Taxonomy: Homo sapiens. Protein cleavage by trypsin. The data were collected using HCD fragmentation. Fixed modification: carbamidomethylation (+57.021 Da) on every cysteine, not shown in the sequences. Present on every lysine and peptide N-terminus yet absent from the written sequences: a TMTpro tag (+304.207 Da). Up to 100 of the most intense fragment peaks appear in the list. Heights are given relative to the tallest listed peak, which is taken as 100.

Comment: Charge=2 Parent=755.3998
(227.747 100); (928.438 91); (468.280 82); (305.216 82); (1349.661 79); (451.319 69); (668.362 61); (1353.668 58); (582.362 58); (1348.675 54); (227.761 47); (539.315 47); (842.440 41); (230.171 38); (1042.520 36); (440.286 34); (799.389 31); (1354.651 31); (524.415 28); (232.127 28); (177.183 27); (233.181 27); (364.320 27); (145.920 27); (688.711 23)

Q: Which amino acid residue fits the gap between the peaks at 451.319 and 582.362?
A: With a residue mass of 131.040, methionine (M) matches the gap of 131.043.

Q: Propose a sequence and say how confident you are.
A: YAEMEMK
How sure: 0.99
Next best: -

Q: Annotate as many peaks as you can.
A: y1+ at 451.319, y2+ at 582.362, y4+ at 842.440, y6+ at 1042.520, b1+ at 468.280, b2+ at 539.315, b3+ at 668.362, b4+ at 799.389, b5+ at 928.438, a1+ at 440.286, tag ion at 305.216

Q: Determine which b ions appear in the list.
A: b1, b2, b3, b4 and b5.

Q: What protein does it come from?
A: Crooked neck-like protein 1 (CRNKL1, Q9BZJ0), residues 282 to 288.

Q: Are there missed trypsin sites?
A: No, none.